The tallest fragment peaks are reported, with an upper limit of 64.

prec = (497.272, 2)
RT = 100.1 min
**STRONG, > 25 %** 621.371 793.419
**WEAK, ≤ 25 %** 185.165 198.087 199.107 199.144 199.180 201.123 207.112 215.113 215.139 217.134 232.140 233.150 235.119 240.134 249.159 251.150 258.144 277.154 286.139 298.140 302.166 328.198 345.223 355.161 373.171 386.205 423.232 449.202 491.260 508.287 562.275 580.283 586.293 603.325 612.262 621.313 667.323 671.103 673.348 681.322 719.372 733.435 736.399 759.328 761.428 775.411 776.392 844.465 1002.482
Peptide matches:
1. SIGDIYLGR [99%]
Modified residues: none
Molecular formula: C44H72N12O14
Explained intensity: 77%
Bond coverage: 6 of 8
Organism: Chlorobaculum tepidum
What each peak is:
201.123  b2
215.113  y2-NH3
232.140  y2
240.134  b3-H2O
249.159  internal IY-CO
258.144  b3
277.154  internal IY
286.139  internal IGD
328.198  y3-NH3
345.223  y3
355.161  b4-H2O
373.171  b4
449.202  internal GDIY
491.260  y4-NH3
508.287  y4
621.371  y5
719.372  y6-NH3
736.399  y6
775.411  y7-H2O
776.392  y7-NH3
793.419  y7

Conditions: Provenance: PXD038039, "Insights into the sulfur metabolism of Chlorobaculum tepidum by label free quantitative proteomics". Sampled organism(s): Chlorobaculum tepidum TLS. Conditions of this sample: material: whole cell lysate; time: 40 hours post incubation. The proteins underwent trypsin digestion. The technique used to fragment the peptides was HCD.